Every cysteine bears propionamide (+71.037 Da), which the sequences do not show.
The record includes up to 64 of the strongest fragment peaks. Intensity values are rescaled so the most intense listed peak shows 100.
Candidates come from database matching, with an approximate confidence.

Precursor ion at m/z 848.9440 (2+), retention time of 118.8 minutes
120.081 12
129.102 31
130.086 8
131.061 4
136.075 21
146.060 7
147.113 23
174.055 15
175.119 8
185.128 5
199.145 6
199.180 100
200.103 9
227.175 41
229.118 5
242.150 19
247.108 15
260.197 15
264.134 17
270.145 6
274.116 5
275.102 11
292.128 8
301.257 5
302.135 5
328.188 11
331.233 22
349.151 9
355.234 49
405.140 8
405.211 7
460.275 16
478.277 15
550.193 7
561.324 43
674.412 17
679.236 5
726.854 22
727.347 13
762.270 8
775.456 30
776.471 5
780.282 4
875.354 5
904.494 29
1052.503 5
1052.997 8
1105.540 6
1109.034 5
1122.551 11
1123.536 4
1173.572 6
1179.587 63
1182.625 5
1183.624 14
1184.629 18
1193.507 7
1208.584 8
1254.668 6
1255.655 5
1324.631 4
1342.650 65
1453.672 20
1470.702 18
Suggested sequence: LIQYGW[+31.9898]ETITEALK - 0.90
Calculated monoisotopic mass: 1695.8720 Da | Precursor error: +0.9 ppm | Matched intensity: 73% | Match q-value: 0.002 | Observed mass: 1695.873 Da | Order taken from the database: G5-W6
Marked peaks: 147.113 = y1+, 260.197 = y2+, 331.233 = y3+, 460.275 = y4+, 561.324 = y5+, 674.412 = y6+, 775.456 = y7+, 904.494 = y8+, 1179.587 = y10+, 1342.650 = y11+, 1470.702 = y12+, 227.175 = b2+, 355.234 = b3+, 129.102 = y1-H2O+, 130.086 = y1-NH3+, 1105.540 = y9-NH3+, 1324.631 = y11-H2O+, 1453.672 = y12-NH3+, 726.854 = y12-H2O++, 727.347 = y12-NH3++, 199.180 = a2+, 185.128 = internal AL, 242.150 = internal IQ, 264.134 = internal QY-CO, 292.128 = internal QY, 302.135 = internal TEA, 349.151 = internal QYG, 405.140 = internal GW[+31.9898]E, 405.211 = internal IQY, 136.075 = imm. Y

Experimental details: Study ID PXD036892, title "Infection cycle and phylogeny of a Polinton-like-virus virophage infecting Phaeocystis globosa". Sample conditions: method: Q Exactive HF. Protease for the digest: trypsin. The technique used to fragment the peptides was HCD.